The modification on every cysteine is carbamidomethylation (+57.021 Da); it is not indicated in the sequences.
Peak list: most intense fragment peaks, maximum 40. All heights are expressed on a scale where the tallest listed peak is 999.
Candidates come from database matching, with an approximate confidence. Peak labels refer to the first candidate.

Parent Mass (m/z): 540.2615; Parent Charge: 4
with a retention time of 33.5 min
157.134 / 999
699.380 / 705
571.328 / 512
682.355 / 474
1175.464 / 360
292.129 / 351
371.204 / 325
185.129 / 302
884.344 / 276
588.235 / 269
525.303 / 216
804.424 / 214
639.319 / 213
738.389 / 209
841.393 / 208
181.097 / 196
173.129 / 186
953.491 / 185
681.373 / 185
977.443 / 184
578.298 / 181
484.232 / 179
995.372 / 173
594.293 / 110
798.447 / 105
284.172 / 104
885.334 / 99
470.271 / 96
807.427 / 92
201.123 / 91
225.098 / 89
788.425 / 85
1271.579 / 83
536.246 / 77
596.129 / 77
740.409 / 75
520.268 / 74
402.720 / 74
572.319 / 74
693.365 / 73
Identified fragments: a2 at 157.134, y6 at 699.380, y6-NH3 at 682.355, internal-YQ at 292.129, y3 at 371.204, b2 at 185.129, y15²⁺ at 841.393, internal-TV-CO at 173.129, y6-H2O at 681.373, y7 at 798.447, y2 at 284.172, y4 at 470.271, internal-TV at 201.123, internal-SH at 225.098, y11 at 1271.579
Proposed peptide: ALYQSSHVDENDVQTVSHK isolated at M+1
Est. probability: 0.90
Chemical formula: C91H141N27O34 | Monoisotopic mass: 2156.0134 Da | Explained intensity: 50% | Bond coverage: 8 of 18 | Order not shown by the fragments: A1-L2, Y3-Q4, S5-V8, D9-D12, Q14-T15, H18-K19

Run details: The sample is from Homo sapiens. Cleavage enzyme: trypsin. Fragmentation type: HCD.